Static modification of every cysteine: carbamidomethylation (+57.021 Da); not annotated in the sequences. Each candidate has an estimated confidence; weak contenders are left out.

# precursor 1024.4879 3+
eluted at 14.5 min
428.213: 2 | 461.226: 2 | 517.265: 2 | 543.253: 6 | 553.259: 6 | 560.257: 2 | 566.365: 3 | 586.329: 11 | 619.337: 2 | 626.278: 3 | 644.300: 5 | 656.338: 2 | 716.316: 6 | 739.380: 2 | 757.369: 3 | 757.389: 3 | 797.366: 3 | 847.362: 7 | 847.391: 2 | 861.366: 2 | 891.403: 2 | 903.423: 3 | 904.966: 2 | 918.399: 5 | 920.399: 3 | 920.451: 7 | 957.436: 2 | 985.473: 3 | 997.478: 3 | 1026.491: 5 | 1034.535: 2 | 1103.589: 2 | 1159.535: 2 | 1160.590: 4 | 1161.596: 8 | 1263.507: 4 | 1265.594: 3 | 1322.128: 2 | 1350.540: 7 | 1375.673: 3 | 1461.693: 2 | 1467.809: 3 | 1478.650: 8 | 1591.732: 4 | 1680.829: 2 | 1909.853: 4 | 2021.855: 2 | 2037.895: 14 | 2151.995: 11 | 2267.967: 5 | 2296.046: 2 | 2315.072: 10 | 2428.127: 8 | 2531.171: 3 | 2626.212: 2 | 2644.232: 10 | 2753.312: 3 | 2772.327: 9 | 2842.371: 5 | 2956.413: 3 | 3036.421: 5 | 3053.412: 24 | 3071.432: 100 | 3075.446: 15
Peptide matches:
1) DNAKNTLYLQM[+15.9949]SSLKSEDTALYYCAR [0.90]
Modifications: oxidation on M11; Elemental formula: C131H207N35O46S2; Theoretical neutral mass: 3070.4376 Da; Mass error: +1.4 ppm; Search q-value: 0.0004; Measured neutral mass: 3070.442 Da
Labelled peaks: 2151.995 [y(18)], 2315.072 [y(19)], 2428.127 [y(20)], 1322.128 [y(22)^2], 2842.371 [y(24)], 2956.413 [y(25)], 543.253 [b(5)], 644.300 [b(6)], 757.389 [b(7)], 920.451 [b(8)], 517.265 [b(9)^2], 1161.596 [b(10)], 2626.212 [y(22)-NH3], 2753.312 [y(23)-H2O], 626.278 [b(6)-H2O], 739.380 [b(7)-H2O], 903.423 [b(8)-NH3], 3071.432 [precursor]

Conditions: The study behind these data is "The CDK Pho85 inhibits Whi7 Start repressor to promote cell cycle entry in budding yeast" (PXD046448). This one is from Saccharomyces cerevisiae. Recorded for this sample: genotype: wild type. Peptides were produced with trypsin as the protease.